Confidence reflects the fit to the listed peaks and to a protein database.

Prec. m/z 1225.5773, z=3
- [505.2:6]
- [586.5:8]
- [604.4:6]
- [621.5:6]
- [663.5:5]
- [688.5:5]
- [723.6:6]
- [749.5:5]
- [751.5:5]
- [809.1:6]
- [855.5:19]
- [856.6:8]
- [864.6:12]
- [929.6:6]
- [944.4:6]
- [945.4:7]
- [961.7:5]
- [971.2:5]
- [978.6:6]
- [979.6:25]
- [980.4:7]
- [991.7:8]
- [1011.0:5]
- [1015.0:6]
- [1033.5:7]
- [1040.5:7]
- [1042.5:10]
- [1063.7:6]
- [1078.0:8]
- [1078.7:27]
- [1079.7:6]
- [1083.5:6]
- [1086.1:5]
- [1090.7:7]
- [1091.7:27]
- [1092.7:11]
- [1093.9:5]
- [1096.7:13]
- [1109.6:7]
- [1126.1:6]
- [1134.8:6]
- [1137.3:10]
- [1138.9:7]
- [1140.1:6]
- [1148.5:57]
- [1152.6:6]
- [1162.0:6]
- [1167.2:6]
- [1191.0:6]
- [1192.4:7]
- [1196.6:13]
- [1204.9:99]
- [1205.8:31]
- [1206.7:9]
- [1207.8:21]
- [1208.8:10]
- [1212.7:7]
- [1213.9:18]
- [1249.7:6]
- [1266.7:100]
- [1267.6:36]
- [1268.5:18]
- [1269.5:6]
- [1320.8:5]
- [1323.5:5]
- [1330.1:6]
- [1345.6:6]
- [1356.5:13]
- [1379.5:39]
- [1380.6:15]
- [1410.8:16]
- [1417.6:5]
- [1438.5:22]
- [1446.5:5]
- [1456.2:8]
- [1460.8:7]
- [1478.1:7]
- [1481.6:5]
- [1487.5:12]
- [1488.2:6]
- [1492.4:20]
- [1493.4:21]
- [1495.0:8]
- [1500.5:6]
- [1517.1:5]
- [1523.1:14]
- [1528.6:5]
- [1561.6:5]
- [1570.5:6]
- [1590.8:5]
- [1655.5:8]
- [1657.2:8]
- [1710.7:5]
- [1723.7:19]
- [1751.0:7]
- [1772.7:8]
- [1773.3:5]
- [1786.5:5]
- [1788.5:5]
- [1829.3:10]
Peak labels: 855.5 y6+, 1266.7 y10+, 1379.5 y11+ +L, 1213.9 y20++, 1356.5 y22++ +ER, 1438.5 y23++ +Y, 1487.5 y24++ +V, 1523.1 y25++ +A, 1723.7 y29++, 1788.5 y30++ +E, 1345.6 b12+, 1460.8 b13+ +N(deam), 1091.7 b19++, 1148.5 b20++ +I, 1204.9 b21++ +L, 1410.8 b25++, 1492.4 b26++ +Y, 1751.0 b30++, 1196.6 b21-NH3++ or b21-H2O++, 856.6 y6+ 13C, 1267.6 y10+ 13C, 1380.6 y11+ 13C
Proposed peptide: VEGGTWAVYERPN(deam)FSGHMYILPQGEYPEYQR (low); alternatively VEGGTWAVYERPNFSGHMYILPQ(deam)GEYPEYQR (very low)
Neutral mass: 3673.710 Da

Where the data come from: The biological source of the sample is Rattus norvegicus. Sample details: strain: Brown Norway; material: retina. The peptides result from digestion with trypsin. Source instrument: LTQ Orbitrap Velos. Fragment masses are of low resolution, good to about 0.5 m/z.